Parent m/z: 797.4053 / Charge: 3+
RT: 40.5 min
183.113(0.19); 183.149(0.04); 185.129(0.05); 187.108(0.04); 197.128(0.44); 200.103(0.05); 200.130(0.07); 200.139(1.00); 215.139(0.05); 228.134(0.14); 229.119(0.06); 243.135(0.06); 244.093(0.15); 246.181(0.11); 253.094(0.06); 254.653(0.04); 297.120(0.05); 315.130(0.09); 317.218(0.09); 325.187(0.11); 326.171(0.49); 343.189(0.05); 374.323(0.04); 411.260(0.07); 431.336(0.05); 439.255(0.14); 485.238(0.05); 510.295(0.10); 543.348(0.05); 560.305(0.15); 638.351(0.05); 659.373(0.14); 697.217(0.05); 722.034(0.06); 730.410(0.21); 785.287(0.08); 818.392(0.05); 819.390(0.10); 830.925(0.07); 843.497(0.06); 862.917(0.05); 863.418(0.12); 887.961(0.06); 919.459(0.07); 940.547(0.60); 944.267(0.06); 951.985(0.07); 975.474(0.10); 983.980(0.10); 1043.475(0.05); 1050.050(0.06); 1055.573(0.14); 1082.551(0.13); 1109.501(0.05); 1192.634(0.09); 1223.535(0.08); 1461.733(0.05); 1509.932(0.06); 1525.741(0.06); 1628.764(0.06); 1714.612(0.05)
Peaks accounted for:
185.129 internal-IA
197.128 internal-PV
200.103 internal-AQ
200.139 a2
215.139 internal-EI-CO
228.134 b2
229.119 internal-VE
243.135 internal-EI
244.093 internal-NE
246.181 y2
253.094 internal-HD
315.130 internal-QAD
317.218 y3
325.187 b3
326.171 internal-PVE
439.255 internal-LPVE
510.295 internal-PVEIA
560.305 y5
638.351 internal-PVEIAQ
659.373 y6
730.410 y7
818.392 y15-H2O++
843.497 y8
862.917 y16++
919.459 y17++
940.547 y9
951.985 y18-CH4SO++
975.474 y18-NH3++
983.980 y18++
1055.573 y10
1192.634 y11
1461.733 y14-CH4SO
1525.741 y14
Sequences that fit: {"NLPVEIAQADM(ox)HDPIAVNEAVK": "secure"}
PTMs: oxidation on M11 | Molecular formula: C103H168N28O35S | Calculated monoisotopic mass: 2389.1948 Da | Share of listed intensity explained: 73% | Bond coverage: 15 of 21 | From protein: Dihydroflavonol 4-reductase family (CT1931, Q8KB60) | Protein's organism: Chlorobaculum tepidum | Stretches of unproven order: N1-L2, A7-Q8, A9-M11, N18-E19, V21-K22

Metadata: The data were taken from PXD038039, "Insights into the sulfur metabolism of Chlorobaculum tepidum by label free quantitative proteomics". This sample is of Chlorobaculum tepidum TLS origin. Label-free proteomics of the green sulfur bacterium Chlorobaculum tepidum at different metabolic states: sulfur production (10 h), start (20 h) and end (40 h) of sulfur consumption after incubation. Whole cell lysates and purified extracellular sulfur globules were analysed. Conditions of this sample: material: extracellular sulfur globules; time: 40 hours post incubation. The proteins underwent trypsin digestion. Fragmentation used: HCD.